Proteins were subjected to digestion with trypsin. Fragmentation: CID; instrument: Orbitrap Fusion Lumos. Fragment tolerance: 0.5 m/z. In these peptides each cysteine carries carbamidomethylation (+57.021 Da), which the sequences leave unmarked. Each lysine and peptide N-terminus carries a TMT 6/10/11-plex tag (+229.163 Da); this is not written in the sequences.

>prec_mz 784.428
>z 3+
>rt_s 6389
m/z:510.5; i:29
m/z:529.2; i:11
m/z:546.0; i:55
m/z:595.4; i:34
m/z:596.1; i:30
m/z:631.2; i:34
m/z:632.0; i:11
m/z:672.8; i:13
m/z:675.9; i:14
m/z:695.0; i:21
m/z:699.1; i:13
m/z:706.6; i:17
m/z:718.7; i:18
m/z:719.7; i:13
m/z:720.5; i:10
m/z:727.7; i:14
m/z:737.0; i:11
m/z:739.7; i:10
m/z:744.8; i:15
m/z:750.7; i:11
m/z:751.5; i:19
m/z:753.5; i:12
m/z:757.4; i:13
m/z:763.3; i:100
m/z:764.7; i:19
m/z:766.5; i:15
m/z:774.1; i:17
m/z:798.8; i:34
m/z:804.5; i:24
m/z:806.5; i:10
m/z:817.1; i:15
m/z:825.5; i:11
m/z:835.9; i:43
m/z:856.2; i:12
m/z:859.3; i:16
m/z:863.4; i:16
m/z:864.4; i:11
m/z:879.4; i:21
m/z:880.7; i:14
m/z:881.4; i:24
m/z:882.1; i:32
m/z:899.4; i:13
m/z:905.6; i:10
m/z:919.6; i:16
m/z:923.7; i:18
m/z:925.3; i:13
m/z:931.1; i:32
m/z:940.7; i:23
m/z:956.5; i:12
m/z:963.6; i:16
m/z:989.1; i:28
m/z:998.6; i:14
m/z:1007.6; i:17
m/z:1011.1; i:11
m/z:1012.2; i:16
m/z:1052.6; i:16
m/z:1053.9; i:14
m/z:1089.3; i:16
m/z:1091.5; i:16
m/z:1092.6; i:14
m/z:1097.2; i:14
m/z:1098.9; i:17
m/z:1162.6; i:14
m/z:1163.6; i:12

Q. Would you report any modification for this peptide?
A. No, nothing to report.

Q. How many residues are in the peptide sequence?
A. Its length is 20 residues.

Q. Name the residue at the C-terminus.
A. It is arginine (R).

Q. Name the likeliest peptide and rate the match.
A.
- GLLHGLQAAVAQQDTLMEAR (prob. 99%)

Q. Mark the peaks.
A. 963.6 y(8), 1091.5 y(9), 1162.6 y(10), 766.5 y(14)(2+), 510.5 b(8)(2+), 546.0 b(9)(2+), 595.4 b(10)(2+), 695.0 b(12)(2+), 923.7 b(16)(2+), 989.1 b(17)(2+), 1053.9 b(18)(2+), 1089.3 b(19)(2+), 631.2 y(11)(2+) or b(11)(2+), 1163.6 y(10) iso1

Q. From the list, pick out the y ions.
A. y8, y9, y10 and y14.

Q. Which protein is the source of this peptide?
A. Rho guanine nucleotide exchange factor 2 (ARHGEF2, Q92974), residues 747 to 766.

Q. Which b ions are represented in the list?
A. b8, b9, b10, b12, b16, b17, b18 and b19.